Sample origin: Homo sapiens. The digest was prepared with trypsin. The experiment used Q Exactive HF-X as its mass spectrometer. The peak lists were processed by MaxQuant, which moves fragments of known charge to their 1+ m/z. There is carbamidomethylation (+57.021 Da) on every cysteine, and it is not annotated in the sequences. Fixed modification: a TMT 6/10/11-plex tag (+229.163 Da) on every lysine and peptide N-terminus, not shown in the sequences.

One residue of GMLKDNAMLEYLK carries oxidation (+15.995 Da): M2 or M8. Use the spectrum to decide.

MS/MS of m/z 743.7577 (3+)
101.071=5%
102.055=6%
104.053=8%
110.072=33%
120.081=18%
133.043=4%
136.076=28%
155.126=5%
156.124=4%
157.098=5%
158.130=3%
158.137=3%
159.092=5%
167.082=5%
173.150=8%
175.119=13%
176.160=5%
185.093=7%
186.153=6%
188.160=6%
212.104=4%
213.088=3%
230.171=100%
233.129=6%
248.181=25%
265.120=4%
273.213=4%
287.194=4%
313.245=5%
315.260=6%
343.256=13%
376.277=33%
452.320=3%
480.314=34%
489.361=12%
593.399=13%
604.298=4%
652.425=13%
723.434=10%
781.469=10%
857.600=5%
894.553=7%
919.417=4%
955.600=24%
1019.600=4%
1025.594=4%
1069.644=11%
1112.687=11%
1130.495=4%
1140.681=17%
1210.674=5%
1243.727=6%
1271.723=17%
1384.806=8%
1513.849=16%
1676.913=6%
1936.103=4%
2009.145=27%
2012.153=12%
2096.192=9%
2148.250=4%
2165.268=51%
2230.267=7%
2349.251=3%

Agreement with b5 at 1019.600, y6 at 1025.594 and y8 at 1210.674 is found for M2 but not for M8. Answer: M2 (GM(+15.99)LKDNAMLEYLK).

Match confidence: 0.99
Fragment matches:
230.171: tag ion
376.277: y1
136.076: Imm-Y
955.600: b5-CH4SO
1271.723: b8-CH4SO
1140.681: b7-CH4SO
1513.849: b10-CH4SO
652.425: y3
489.361: y2
1069.644: b6-CH4SO
781.469: y4
1384.806: b9-CH4SO
104.053: Imm-M
894.553: y5
102.055: Imm-E
1676.913: b11-CH4SO
1210.674: y8
1019.600: b5
287.194: b1
1025.594: y6